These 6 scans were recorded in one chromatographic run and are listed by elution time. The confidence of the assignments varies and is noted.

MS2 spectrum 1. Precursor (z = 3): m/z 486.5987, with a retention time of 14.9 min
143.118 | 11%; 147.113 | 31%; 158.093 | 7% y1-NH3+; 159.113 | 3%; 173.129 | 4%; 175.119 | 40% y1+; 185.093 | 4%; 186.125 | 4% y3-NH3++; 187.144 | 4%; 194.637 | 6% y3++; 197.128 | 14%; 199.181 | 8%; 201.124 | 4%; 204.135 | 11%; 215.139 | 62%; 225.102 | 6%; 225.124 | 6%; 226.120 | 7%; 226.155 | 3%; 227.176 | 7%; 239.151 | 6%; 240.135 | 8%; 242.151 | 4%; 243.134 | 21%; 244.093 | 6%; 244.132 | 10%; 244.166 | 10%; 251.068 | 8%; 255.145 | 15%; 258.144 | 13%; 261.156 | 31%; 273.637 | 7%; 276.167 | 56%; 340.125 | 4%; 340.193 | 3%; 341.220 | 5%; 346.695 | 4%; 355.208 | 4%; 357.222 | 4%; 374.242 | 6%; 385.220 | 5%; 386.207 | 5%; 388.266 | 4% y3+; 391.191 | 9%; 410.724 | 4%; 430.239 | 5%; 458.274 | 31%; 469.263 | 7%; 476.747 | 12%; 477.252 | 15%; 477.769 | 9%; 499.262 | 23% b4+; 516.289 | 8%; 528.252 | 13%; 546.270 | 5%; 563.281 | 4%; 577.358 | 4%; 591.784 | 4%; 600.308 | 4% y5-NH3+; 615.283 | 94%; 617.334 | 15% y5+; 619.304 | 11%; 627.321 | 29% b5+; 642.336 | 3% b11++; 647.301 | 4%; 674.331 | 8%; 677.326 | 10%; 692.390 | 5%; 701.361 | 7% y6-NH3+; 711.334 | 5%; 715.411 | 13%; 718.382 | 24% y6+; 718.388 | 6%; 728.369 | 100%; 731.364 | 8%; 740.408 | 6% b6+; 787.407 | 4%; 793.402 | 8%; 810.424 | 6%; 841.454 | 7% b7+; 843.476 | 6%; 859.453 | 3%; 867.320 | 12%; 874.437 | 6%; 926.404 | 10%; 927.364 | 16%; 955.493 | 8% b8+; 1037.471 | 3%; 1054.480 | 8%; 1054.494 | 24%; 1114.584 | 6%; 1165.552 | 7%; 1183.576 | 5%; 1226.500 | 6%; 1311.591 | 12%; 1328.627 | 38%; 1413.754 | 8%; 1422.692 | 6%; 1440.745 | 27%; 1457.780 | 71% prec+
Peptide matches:
1. RQVDQLTNDK(me)AR | 40%

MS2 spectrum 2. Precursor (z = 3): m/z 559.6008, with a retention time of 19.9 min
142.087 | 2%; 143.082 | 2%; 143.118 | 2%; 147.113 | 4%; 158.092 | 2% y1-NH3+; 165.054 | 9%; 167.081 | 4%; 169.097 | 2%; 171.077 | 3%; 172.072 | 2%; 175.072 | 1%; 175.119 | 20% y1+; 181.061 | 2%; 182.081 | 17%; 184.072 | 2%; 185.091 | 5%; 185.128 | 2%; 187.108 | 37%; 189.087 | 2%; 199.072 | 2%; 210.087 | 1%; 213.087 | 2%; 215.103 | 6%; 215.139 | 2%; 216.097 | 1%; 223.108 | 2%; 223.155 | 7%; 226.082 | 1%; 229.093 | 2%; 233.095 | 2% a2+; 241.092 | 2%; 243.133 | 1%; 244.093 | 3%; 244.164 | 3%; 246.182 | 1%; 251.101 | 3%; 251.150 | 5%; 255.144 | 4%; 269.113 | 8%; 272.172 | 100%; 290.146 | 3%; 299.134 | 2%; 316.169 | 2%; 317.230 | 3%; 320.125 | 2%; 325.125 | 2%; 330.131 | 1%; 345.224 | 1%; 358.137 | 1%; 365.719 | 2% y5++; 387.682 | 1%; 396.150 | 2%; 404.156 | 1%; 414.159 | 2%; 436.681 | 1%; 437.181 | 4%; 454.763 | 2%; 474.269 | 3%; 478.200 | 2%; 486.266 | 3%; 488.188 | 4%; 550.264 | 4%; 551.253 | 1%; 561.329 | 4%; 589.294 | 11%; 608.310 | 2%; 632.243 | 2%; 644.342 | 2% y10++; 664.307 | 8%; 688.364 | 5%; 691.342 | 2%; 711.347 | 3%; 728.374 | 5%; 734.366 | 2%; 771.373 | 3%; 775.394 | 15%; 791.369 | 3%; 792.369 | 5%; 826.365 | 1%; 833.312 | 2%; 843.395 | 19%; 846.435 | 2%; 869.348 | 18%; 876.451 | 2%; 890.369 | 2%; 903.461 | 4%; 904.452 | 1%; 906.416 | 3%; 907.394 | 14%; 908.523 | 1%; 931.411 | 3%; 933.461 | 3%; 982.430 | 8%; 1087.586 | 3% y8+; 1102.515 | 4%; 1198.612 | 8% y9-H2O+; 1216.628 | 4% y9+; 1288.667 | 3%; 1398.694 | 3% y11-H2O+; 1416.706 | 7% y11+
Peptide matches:
1. EMEAELEDERK(me)QR | 30%

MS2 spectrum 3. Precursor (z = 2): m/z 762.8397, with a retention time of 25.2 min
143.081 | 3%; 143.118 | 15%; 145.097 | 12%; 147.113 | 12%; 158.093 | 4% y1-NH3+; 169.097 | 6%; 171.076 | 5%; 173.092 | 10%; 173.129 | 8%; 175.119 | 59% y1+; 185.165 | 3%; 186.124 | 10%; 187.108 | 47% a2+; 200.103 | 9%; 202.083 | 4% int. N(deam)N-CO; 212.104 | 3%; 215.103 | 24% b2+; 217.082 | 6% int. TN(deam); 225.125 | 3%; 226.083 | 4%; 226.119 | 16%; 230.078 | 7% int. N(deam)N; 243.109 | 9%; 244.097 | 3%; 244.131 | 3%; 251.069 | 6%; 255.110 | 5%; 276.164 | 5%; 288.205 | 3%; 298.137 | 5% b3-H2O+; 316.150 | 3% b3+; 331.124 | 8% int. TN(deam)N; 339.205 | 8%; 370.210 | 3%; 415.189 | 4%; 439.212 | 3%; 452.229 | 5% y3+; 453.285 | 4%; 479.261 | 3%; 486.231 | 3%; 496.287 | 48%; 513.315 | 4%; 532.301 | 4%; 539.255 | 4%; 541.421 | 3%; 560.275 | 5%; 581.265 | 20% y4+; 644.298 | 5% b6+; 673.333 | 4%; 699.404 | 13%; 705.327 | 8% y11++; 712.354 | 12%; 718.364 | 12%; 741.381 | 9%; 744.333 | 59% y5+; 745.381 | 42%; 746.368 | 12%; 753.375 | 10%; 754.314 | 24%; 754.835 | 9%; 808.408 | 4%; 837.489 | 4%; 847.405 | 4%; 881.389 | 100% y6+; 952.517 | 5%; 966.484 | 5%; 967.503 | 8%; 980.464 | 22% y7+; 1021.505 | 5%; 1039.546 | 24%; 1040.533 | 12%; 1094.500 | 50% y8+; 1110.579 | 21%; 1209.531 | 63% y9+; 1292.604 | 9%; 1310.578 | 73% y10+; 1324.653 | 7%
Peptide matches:
1. DVTN(deam)NVHYENYR | 99%
Modifications: deamidation on N4; Elemental formula: C65H93N19O24; Calculated mass: 1523.6641 Da; Mass error: +0.5 ppm; Backbone bonds with an ion: 10 of 11; Protein: Septin-7 (SEPTIN7, Q16181)

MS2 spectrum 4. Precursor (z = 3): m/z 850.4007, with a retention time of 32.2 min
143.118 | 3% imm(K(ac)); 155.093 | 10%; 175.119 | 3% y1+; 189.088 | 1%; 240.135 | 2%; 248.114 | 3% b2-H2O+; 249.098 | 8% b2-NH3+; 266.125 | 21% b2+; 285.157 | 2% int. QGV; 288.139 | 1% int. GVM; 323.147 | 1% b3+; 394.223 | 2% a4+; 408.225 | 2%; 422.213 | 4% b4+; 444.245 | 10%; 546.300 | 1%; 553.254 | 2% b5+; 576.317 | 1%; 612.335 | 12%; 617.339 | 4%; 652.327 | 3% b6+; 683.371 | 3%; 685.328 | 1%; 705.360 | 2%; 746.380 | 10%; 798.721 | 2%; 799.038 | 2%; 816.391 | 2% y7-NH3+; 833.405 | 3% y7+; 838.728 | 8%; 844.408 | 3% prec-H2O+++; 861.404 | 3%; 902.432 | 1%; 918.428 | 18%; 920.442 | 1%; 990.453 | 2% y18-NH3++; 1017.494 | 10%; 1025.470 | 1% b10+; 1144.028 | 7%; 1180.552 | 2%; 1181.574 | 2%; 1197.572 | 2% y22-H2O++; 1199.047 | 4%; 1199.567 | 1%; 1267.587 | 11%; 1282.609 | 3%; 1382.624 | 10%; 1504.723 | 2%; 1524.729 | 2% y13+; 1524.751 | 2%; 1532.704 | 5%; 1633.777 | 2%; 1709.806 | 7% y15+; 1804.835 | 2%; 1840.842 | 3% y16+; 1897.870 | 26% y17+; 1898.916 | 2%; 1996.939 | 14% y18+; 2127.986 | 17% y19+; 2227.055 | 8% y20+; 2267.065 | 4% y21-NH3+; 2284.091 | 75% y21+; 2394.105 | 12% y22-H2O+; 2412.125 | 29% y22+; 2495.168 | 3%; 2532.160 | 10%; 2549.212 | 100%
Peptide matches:
1. HQGVMVGMGQK(ac)DSYVGDEAQSKR | 70%

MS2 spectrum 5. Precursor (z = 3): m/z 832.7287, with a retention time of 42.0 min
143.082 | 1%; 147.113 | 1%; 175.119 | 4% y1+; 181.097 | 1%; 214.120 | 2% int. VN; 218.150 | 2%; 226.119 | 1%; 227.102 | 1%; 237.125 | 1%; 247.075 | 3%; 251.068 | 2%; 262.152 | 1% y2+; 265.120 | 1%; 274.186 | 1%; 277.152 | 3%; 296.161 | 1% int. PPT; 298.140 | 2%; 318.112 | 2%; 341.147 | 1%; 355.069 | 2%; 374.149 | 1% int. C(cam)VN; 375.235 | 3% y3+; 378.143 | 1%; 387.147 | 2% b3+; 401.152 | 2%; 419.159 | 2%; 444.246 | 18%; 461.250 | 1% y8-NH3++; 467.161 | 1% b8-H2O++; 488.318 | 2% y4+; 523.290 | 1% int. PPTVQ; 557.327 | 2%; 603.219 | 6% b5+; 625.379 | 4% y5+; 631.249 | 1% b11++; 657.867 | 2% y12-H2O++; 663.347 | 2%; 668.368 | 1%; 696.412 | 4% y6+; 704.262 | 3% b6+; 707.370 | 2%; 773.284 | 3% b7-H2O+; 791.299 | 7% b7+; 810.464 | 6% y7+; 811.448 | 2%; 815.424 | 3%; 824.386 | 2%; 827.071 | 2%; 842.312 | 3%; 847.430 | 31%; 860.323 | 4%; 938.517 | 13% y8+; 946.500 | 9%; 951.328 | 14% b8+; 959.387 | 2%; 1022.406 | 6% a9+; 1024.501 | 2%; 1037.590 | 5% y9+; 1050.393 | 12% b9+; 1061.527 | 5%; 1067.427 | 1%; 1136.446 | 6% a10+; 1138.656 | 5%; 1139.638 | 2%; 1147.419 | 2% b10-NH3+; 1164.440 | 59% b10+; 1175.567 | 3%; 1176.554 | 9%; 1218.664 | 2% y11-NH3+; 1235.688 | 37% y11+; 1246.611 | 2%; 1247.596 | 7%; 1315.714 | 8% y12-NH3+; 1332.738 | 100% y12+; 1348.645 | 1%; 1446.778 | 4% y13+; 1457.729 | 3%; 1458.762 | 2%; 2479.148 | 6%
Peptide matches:
1. C(pyrocam)RSTDTSC(cam)VNPPTVQNAHILSR | 70%

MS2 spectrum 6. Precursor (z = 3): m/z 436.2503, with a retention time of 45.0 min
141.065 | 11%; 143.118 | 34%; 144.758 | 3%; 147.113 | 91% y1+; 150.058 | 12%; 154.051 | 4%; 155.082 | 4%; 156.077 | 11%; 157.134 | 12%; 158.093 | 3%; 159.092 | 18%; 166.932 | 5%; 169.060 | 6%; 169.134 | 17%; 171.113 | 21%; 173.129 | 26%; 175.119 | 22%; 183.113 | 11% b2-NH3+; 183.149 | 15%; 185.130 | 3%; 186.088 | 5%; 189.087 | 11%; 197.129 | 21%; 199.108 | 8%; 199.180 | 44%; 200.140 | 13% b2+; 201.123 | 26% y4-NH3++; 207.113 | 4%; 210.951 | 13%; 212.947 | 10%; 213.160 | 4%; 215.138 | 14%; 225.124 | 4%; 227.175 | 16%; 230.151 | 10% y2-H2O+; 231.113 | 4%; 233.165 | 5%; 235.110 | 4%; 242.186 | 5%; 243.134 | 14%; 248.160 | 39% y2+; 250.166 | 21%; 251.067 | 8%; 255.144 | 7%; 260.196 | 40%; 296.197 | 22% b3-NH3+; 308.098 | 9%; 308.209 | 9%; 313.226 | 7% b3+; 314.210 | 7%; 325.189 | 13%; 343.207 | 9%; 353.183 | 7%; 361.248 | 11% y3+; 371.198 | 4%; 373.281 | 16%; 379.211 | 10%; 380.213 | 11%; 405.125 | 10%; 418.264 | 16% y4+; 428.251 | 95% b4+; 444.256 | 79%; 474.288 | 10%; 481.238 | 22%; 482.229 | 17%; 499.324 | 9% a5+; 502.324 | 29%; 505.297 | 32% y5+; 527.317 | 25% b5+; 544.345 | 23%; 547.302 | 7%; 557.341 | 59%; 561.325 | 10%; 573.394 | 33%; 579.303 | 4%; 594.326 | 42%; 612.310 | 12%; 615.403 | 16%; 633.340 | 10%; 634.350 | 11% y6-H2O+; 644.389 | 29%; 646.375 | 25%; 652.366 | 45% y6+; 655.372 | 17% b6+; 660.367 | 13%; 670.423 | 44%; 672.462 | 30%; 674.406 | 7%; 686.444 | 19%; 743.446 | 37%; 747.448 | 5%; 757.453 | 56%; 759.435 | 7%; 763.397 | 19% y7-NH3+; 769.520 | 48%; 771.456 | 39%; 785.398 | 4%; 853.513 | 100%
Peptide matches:
1. GK(me)LDVQFSGLTK | 90%
Modifications: methylation on K2; Elemental formula: C59H99N15O18; Calculated mass: 1305.7293 Da; Mass error: -0.1 ppm; Backbone bonds with an ion: 10 of 11; Protein: Filamin-A (FLNA, P21333)

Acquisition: Source species: Homo sapiens. The study compares the glomerular proteome of two forms of C3 glomerulopathy, dense deposit disease and C3 glomerulonephritis, to explain why deposits appear dense only in dense deposit disease. Glomeruli were laser-microdissected from kidney biopsies of patient cases and controls and analysed by label-free LC-MS/MS. Experimental condition: material: laser-microdissected glomeruli (FFPE kidney biopsy); clinical group: C3 glomerulonephritis. Digestion enzyme: trypsin.